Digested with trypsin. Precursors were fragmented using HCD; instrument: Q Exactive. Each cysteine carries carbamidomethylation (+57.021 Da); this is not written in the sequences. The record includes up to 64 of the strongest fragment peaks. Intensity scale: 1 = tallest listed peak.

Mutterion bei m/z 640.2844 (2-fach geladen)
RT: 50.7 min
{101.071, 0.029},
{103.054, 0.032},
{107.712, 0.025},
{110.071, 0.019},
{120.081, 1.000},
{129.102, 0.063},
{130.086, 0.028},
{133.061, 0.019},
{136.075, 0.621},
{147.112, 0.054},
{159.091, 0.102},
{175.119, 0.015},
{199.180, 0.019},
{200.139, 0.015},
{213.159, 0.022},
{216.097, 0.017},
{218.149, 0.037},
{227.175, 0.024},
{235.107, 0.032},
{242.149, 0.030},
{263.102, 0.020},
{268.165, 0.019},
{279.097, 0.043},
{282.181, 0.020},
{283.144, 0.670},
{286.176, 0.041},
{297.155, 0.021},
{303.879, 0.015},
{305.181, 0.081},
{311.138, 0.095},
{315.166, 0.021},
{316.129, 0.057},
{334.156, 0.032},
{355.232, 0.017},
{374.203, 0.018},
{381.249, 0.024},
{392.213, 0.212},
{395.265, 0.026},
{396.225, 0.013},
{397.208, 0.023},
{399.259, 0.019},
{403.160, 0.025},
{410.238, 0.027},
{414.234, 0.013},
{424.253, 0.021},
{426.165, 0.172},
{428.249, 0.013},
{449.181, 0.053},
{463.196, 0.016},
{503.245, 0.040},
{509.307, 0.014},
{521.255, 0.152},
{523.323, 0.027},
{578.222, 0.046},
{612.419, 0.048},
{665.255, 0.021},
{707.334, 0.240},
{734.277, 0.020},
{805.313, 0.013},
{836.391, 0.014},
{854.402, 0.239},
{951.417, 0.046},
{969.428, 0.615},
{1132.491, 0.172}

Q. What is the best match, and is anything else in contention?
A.
* FYDFWESSAK (prob. 99%)

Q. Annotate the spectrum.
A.
120.081 imm. F
129.102 y1-18
130.086 y1-17
136.075 imm. Y
147.112 y1
159.091 imm. W
200.139 y2-18
218.149 y2
235.107 DF-28 internal
263.102 DF internal
279.097 YD internal
283.144 a2
305.181 y3
311.138 b2
316.129 WE internal
334.156 FW internal
374.203 y4-18
392.213 y4
403.160 WES internal
426.165 b3
449.181 DFW internal
463.196 FWE internal
503.245 y5-18
521.255 y5
578.222 DFWE internal
707.334 y6
836.391 y7-18
854.402 y7
951.417 y8-18
969.428 y8
1132.491 y9

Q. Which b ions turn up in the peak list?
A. b2 and b3.

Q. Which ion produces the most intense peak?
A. The signal at m/z 120.081 is annotated imm. F: the immonium ion of phenylalanine.